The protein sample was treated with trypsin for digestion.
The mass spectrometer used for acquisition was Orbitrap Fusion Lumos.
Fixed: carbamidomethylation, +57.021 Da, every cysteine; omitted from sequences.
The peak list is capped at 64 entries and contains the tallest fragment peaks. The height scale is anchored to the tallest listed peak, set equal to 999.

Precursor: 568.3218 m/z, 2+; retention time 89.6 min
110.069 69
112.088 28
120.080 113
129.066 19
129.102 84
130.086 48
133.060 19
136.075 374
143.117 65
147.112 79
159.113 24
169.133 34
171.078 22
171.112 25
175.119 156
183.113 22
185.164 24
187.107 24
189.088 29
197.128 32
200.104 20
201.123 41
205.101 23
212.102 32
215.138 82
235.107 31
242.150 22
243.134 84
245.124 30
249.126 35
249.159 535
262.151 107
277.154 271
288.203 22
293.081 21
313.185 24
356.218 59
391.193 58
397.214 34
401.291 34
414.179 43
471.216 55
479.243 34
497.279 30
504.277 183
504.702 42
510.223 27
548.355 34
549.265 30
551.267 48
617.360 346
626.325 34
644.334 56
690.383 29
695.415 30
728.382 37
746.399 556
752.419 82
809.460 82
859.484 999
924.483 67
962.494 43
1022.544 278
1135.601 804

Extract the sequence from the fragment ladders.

The neutral mass is 1134.629 Da for the 2+ precursor at m/z 568.3218.

y ions read from the C-terminal end; the starting point is water plus a proton (19.018):
y1 175.119: +156.101 = R
y2 262.151: +87.032 = S
y3 391.193: +129.042 = E
y4 504.277: +113.084 = L/I
y5 617.360: +113.083 = L/I
y6 746.399: +129.039 = E
y7 859.484: +113.085 = L/I
y8 1022.544: +163.060 = Y
MH+ exceeds the last y ion by 113.09, corresponding to L/I

The peptide LYLEILESR is the match, with a theoretical mass of 1134.628 Da. Caveat: nothing in these steps tells L from I.

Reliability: secure, 99%
Peak labels:
ion	m/z
y1	175.119
y2	262.151
y3	391.193
y4	504.277
y5	617.360
y6	746.399
y7	859.484
y8	1022.544
b2	277.154
y2-NH3	245.124
a2	249.159
LE-CO internal	215.138
LE internal	243.134
LEI internal	356.218
imm R-NH3	112.088
imm Y	136.075